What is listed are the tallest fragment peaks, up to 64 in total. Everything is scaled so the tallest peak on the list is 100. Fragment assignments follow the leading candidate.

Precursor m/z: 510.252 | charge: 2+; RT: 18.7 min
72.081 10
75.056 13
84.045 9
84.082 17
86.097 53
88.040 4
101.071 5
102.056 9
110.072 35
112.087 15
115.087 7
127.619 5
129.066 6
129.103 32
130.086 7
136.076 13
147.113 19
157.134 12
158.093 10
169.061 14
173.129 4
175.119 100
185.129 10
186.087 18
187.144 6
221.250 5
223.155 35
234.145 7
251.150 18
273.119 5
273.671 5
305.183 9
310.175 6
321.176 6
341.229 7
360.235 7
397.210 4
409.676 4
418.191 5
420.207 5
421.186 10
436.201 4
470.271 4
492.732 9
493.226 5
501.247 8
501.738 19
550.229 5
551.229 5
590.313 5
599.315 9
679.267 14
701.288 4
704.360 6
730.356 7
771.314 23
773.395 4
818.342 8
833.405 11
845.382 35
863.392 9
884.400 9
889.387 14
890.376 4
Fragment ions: 175.12 y1 +R | 421.19 y3 +MD | 550.23 y4 +E | 679.27 y5 +E | 418.19 y6^2 +R | 185.13 b2 +LA | 341.23 b3 +R | 470.27 b4 +E | 599.32 b5 +E | 730.36 b6 +M | 845.38 b7 +D | 158.09 y1-NH3 | 273.12 y2-NH3 | 818.34 y6-NH3 | 409.68 y6-NH3^2 | 889.39 y7-NH3 | 157.13 a2 | 501.25 precursor-H2O^2 | 501.74 precursor-NH3^2 | 84.05 immonium E-H2O | 86.10 immonium L/I | 88.04 immonium D | 102.06 immonium E | 112.09 immonium R-NH3
Match: LAREEMDR - 99%
Modifications: none
Chemical formula: C40H70N14O15S
Calculated mass: 1018.4866 Da
Share of listed intensity explained: 47%
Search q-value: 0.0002
From protein: Bifunctional coenzyme A synthase (COASY, Q13057)
Organism: Homo sapiens
Observed mass: 1018.489 Da
Order not shown by the fragments: L1-A2
Likely also present: HIGYDDSSK, charge 2, m/z 511.23; its peaks: 147.11 y1 | 234.15 y2 | 251.15 b2 | 321.18 y3 | 436.20 y4 | 551.23 y5 | 701.29 b6 | 771.31 y7 | 884.40 y8

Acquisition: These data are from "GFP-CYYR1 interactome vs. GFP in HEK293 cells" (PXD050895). Organism(s): Homo sapiens. Digested with trypsin. Instrument = Q Exactive HF-X; fragmentation = HCD.